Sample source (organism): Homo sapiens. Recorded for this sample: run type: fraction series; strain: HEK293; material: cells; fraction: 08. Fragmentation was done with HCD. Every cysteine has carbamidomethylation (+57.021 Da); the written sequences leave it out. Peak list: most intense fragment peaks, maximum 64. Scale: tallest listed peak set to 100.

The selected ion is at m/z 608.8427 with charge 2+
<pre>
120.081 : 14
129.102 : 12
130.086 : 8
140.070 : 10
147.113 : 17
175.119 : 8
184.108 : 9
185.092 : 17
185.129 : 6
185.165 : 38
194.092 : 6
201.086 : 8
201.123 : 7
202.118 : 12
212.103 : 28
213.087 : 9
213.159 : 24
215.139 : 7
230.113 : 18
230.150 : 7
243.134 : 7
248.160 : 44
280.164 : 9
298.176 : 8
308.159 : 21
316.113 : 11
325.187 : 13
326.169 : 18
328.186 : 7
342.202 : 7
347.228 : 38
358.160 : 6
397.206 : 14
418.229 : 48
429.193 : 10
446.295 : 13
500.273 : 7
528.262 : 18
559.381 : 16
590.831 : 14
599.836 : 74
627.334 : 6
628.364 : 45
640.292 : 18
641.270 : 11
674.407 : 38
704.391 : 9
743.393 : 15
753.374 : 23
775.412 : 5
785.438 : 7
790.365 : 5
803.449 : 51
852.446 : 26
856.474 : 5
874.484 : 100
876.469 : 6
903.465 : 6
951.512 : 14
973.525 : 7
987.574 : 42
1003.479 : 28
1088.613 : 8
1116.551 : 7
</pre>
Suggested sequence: QTIAEDLVVTK [very high, 99%]
Chemical formula: C53H93N13O19; Calculated monoisotopic mass: 1215.6711 Da; Mass error: -0.2 ppm; Explained intensity: 69%; Source protein: Proliferation-associated protein 2G4 (PA2G4, Q9UQ80); Stretches of unproven order: none
Ions assigned:
129.102,y_1-H2O+
130.086,y_1-NH3+
147.113,y_1+
185.129,int IA
185.165,int LV-CO
201.086,int AE
201.123,int VT
202.118,a_2+
212.103,b_2-H2O+
213.087,b_2-NH3+
213.159,int LV
215.139,int TI
230.113,b_2+
230.150,y_2-H2O+
248.160,y_2+
316.113,int AED
325.187,b_3-H2O+
326.169,b_3-NH3+
328.186,int DLV
347.228,y_3+
358.160,int EDL
397.206,b_4-NH3+
446.295,y_4+
559.381,y_5+
599.836,prec-H2O++
640.292,b_6-H2O+
641.270,b_6-NH3+
674.407,y_6+
753.374,b_7-H2O+
785.438,y_7-H2O+
803.449,y_7+
852.446,b_8-H2O+
856.474,y_8-H2O+
874.484,y_8+
951.512,b_9-H2O+
987.574,y_9+
1088.613,y_10+